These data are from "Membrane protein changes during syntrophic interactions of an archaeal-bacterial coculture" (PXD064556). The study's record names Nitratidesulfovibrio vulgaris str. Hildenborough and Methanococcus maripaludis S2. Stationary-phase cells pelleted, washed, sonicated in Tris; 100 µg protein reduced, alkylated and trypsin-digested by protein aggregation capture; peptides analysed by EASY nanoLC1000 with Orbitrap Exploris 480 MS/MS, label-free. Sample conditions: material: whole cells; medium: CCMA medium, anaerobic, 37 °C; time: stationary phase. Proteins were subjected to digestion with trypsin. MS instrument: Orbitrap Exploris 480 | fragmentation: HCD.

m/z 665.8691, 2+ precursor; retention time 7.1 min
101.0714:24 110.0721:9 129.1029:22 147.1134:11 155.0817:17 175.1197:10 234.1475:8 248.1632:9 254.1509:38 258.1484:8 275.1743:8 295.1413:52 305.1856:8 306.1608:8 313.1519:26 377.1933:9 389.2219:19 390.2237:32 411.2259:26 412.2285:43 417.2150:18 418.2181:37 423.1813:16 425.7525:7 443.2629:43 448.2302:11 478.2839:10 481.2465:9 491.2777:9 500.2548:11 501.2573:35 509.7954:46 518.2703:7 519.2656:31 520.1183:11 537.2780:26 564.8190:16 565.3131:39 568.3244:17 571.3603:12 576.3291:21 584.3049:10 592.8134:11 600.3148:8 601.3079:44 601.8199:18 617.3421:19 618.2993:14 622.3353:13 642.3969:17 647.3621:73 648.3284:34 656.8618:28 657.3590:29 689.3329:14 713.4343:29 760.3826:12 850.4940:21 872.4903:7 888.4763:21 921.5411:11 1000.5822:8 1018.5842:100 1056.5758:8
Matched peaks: 147.1134 -> y_1; 275.1743 -> y_2; 443.2629 -> y_4; 571.3603 -> y_5; 642.3969 -> y_6; 713.4343 -> y_7; 850.4940 -> y_8; 425.7525 -> y_8^2; 921.5411 -> y_9; 1018.5842 -> y_10; 509.7954 -> y_10^2; 617.3421 -> y_12^2; 313.1519 -> b_3; 481.2465 -> b_5; 618.2993 -> b_6; 689.3329 -> b_7; 760.3826 -> b_8; 888.4763 -> b_9; 1056.5758 -> b_11; 592.8134 -> b_12^2; 129.1029 -> y_1-18; 258.1484 -> y_2-17; 565.3131 -> y_11-17^2; 295.1413 -> b_3-18; 584.3049 -> b_12-17^2; 656.8618 -> parent-18^2; 657.3590 -> parent-17^2; 377.1933 -> internal PAHA; 448.2302 -> internal PAHAA; 576.3291 -> internal PAHAAK; 101.0714 -> Q immonium; 110.0721 -> H immonium
Rank 1: PSQPAHAAKPAQK (confidence 0.99)
Elemental formula: C58H95N19O17
Bond coverage: 10 of 12
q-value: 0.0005
Taxon: Nitratidesulfovibrio vulgaris
Neutral mass: 1329.724 Da
Specificity: one end was not made by the enzyme